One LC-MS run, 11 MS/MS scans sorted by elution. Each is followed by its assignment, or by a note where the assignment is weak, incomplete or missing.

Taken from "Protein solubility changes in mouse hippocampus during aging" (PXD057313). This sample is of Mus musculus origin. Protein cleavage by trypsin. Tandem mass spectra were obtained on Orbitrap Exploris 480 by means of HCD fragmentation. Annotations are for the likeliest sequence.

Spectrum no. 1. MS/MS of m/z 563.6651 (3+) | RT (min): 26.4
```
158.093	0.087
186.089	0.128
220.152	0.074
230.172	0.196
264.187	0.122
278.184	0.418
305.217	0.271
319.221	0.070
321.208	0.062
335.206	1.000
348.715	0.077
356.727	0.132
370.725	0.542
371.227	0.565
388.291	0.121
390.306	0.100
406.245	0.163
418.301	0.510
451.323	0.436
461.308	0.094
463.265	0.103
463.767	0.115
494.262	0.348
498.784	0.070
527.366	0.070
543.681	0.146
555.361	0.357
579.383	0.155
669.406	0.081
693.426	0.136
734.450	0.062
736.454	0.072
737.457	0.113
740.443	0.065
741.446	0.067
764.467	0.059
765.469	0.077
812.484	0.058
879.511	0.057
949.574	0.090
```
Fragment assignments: y1 = 451.32, y2 = 579.38, y3 = 693.43, y4 = 764.47, b1 = 418.30, b2 = 555.36, b2^2 = 278.18, b3 = 669.41, b3^2 = 335.21, b4 = 740.44, b4^2 = 370.73, b5^2 = 406.25, b6^2 = 463.27, b7^2 = 498.78, a1 = 390.31, a2 = 527.37, int(NA-28) = 158.09, int(NA) = 186.09, whole tag = 305.22, b6^2+i = 463.77
Peptide matches:
#1 [TMTpro]-LHNAANANQK[TMTpro]	99%
Matched intensity: 65%

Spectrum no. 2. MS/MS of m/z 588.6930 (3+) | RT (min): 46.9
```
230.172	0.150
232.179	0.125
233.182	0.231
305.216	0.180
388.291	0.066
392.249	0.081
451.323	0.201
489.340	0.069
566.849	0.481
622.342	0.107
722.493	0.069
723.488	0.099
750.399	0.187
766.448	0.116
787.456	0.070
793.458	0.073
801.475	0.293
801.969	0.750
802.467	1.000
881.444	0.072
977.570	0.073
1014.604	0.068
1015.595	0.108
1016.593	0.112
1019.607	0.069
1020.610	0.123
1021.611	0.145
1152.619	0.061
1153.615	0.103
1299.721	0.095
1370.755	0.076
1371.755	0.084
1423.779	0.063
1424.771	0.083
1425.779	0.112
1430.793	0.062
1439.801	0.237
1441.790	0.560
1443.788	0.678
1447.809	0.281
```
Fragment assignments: y1 = 451.32, b1 = 392.25, b3 = 622.34, b4 = 750.40, b5 = 881.44, whole tag = 305.22
Peptide matches:
#1 [TMTpro]-STEQMK[TMTpro]K[TMTpro]	90%
Matched intensity: 11%

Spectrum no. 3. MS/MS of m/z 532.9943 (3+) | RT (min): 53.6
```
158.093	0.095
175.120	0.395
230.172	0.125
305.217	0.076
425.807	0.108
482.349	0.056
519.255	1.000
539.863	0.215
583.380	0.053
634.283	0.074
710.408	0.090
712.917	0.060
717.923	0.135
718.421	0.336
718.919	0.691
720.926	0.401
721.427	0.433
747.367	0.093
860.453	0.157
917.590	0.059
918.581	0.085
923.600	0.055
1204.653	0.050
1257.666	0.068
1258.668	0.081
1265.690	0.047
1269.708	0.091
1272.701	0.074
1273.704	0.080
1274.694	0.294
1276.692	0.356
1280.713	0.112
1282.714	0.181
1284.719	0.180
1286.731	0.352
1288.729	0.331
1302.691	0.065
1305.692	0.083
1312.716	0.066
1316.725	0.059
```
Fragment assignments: y1 = 175.12, y4 = 519.26, y5 = 634.28, y6 = 747.37, y7 = 860.45, b2^2 = 425.81, b3^2 = 482.35, b4^2 = 539.86, b5^2 = 583.38, y1-17 = 158.09, whole tag = 305.22
Peptide matches:
#1 [TMTpro]-K[TMTpro]ILDSQER	99%
Matched intensity: 32%

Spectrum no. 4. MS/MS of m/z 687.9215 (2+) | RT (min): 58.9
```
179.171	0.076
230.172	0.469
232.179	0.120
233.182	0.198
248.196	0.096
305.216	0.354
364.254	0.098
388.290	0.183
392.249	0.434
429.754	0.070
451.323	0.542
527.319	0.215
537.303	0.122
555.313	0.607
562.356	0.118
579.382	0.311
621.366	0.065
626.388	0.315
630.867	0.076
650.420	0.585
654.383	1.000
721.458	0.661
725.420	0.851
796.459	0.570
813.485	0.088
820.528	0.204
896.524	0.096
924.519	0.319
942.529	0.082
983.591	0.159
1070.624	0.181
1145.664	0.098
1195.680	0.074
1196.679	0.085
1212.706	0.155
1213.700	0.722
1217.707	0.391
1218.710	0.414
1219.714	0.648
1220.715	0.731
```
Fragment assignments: y1 = 451.32, y2 = 579.38, y3 = 650.42, y4 = 721.46, y5 = 820.53, y6 = 983.59, b1 = 392.25, b2 = 555.31, b3 = 654.38, b4 = 725.42, b5 = 796.46, b6 = 924.52, y2-17 = 562.36, b2-18 = 537.30, a1 = 364.25, a2 = 527.32, a3 = 626.39, a6 = 896.52, whole tag = 305.22
Peptide matches:
#1 [TMTpro]-SYVAAQK[TMTpro]	99%
Matched intensity: 60%

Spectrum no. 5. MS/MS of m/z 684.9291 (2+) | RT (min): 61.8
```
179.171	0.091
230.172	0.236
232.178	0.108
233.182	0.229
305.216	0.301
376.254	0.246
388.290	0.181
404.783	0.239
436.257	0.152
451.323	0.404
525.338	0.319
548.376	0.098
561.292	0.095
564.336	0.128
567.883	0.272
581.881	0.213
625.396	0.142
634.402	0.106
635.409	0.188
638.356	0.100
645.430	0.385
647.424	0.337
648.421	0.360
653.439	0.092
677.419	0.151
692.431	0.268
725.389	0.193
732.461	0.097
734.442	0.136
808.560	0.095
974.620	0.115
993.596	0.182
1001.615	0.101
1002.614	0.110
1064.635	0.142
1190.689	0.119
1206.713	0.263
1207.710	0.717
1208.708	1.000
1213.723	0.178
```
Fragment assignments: y1 = 451.32, y3 = 635.41, y4 = 692.43, b3 = 564.34, b4 = 677.42, b5 = 734.44, whole tag = 305.22
Peptide matches:
#1 [TMTpro]-TGTLGPSK[TMTpro]	90%
Matched intensity: 18%

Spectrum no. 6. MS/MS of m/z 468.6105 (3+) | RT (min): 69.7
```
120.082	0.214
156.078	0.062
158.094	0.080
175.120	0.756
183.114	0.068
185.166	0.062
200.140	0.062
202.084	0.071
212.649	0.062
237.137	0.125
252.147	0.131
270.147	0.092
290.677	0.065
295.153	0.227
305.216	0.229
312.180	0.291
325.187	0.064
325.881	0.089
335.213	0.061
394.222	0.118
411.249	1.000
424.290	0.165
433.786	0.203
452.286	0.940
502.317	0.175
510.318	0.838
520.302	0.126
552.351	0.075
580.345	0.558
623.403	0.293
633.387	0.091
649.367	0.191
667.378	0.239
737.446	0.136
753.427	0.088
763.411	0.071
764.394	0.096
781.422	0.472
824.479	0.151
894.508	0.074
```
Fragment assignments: y1 = 175.12, y2 = 312.18, y3 = 411.25, y4 = 510.32, y5 = 623.40, y6 = 737.45, y7 = 824.48, b1 = 452.29, b2 = 580.35, b3 = 667.38, b4 = 781.42, b5 = 894.51, y1-17 = 158.09, y2-17 = 295.15, y3-17 = 394.22, b3-18 = 649.37, b4-18 = 763.41, b4-17 = 764.39, a1 = 424.29, a2 = 552.35, a4 = 753.43, int(SN) = 202.08, int(VH) = 237.14, imm F = 120.08, whole tag = 305.22
Peptide matches:
#1 [TMTpro]-FQSNLVVHR	99%
Matched intensity: 84%

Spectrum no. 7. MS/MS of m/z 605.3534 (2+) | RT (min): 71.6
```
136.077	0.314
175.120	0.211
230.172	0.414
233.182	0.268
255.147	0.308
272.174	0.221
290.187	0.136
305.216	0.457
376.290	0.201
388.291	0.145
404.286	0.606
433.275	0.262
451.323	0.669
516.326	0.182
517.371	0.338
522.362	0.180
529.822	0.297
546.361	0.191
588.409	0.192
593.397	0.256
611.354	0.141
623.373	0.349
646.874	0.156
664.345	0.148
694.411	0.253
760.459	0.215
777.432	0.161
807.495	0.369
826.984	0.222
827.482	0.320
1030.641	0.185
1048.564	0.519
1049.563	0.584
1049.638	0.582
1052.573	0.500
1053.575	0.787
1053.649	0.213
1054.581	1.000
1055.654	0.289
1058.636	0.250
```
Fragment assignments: y1 = 175.12, y2 = 272.17, y6 = 664.35, y7 = 777.43, b1 = 433.28, b2 = 546.36, y2-17 = 255.15, whole tag = 305.22
Peptide matches:
#1 [TMTpro]-QIFSASPR	75%
#2 [TMTpro]-GALTQYPR	15%
More than one peptide fits the precursor and some of the fragments.

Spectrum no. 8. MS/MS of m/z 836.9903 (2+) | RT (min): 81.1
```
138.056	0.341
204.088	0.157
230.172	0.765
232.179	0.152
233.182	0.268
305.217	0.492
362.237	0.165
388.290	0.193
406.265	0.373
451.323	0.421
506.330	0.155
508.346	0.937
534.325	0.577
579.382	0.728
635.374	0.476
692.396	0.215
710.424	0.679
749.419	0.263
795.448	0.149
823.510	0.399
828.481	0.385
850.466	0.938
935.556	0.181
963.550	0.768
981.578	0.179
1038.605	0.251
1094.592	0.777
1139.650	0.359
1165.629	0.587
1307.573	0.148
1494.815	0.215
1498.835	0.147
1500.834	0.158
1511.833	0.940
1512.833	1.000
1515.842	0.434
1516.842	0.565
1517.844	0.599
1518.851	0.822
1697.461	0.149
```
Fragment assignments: y1 = 451.32, y2 = 508.35, y3 = 579.38, y4 = 710.42, y5 = 823.51, y7 = 981.58, y8 = 1038.61, y9 = 1139.65, b1 = 406.27, b2 = 534.33, b3 = 635.37, b4 = 692.40, b5 = 749.42, b6 = 850.47, b7 = 963.55, b8 = 1094.59, b9 = 1165.63, a2 = 506.33, a7 = 935.56, parent-17^2 = 828.48, whole tag = 305.22
Peptide matches:
#1 [TMTpro]-TQTGGTIMAGK[TMTpro]	99%
Matched intensity: 58%

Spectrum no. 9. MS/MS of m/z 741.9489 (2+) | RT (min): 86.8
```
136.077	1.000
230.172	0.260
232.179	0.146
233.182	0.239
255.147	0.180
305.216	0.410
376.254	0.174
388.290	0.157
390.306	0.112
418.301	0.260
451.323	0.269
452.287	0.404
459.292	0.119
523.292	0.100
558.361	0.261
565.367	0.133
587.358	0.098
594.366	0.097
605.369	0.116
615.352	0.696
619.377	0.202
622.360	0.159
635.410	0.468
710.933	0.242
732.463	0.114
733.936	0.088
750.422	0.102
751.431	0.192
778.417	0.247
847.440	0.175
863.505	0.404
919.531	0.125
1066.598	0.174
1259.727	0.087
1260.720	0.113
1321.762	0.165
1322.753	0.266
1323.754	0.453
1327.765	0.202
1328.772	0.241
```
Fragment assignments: y1 = 451.32, y2 = 565.37, y4 = 751.43, b1 = 418.30, b3 = 619.38, b4 = 732.46, a1 = 390.31, whole tag = 305.22
Peptide matches:
#1 [TMTpro]-LSNLGENK[TMTpro]	90%
Matched intensity: 18%

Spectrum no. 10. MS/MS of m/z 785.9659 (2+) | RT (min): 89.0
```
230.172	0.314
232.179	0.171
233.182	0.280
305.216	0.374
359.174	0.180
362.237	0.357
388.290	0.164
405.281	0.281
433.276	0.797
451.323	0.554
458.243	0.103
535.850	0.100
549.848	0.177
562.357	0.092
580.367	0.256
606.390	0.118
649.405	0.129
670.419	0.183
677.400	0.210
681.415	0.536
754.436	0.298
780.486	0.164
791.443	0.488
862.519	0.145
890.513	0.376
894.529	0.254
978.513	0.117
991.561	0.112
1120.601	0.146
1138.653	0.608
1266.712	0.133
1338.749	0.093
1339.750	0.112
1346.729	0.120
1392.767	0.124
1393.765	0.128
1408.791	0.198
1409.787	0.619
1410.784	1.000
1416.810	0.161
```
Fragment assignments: y1 = 451.32, y2 = 580.37, y3 = 681.42, y4 = 780.49, y5 = 894.53, y7 = 1138.65, b1 = 362.24, b2 = 433.28, b4 = 677.40, b5 = 791.44, b6 = 890.51, b7 = 991.56, b8 = 1120.60, y2-18 = 562.36, a2 = 405.28, a4 = 649.41, a6 = 862.52, int(PFN) = 359.17, int(PFNV) = 458.24, whole tag = 305.22
Peptide matches:
#1 [TMTpro]-GAPFNVTEK[TMTpro]	99%
Matched intensity: 57%

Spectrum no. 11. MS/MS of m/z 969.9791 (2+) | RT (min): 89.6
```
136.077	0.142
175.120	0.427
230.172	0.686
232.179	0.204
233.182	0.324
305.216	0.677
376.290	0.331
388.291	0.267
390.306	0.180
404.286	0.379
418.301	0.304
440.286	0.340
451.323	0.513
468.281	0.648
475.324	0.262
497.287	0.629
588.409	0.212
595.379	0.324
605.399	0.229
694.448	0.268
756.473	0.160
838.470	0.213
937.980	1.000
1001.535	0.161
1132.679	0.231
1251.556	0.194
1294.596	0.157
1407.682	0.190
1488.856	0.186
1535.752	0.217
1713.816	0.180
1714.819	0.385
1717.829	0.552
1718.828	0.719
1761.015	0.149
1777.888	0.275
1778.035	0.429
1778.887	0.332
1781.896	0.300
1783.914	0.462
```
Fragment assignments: y1 = 175.12, b1 = 468.28, b5 = 838.47, b6 = 1001.54, a1 = 440.29, imm Y = 136.08, whole tag = 305.22
Peptide matches:
#1 [TMTpro]-YLGAEYM[Oxidation]QSVGNMR	70%
#2 [TMTpro]-YLGAEYMQSVGNM[Oxidation]R	20%
These differ only in where the modification sits.